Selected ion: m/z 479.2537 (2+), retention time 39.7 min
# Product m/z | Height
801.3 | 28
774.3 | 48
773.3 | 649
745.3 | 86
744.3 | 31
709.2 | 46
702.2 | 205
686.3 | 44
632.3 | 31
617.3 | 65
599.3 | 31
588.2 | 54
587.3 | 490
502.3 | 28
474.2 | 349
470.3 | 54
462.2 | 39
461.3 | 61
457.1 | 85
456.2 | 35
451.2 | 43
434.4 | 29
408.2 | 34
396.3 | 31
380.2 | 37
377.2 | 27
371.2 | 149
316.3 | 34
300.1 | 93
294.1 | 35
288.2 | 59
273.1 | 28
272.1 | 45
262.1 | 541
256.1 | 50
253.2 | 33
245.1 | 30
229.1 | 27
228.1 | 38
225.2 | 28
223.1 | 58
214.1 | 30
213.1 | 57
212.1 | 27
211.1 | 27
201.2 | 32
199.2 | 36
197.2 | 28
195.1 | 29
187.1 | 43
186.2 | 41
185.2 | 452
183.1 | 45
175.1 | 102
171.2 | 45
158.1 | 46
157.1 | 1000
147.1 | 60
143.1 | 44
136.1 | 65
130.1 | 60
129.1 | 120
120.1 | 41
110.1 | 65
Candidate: AIADIPDSR (firm, 99%)
Precursor mass error: +0.1 ppm
Intensity explained: 67%
Backbone bonds with an ion: 7 of 8
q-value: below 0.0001
Measured neutral mass: 956.493 Da
Residues whose order the peaks leave open: A1-I2
Peak identities: a2 = 157.1, y1 = 175.1, b2 = 185.2, a3 = 228.1, y2-NH3 = 245.1, b3 = 256.1, y2 = 262.1, b4 = 371.2, y3 = 377.2, y4-NH3 = 457.1, y4 = 474.2, y5 = 587.3, y5 isotope = 588.2, y6 = 702.2, y7 = 773.3, y7 isotope = 774.3

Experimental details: The sample was taken from Salmonella phage SPN3US. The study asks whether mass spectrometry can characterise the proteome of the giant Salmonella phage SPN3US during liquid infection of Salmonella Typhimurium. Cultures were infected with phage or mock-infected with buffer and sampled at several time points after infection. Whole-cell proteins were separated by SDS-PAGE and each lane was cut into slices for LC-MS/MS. The proteins underwent trypsin digestion. The mass spectrometer used for acquisition was Orbitrap Fusion Lumos. Fragment masses are of low resolution, good to about 0.5 m/z.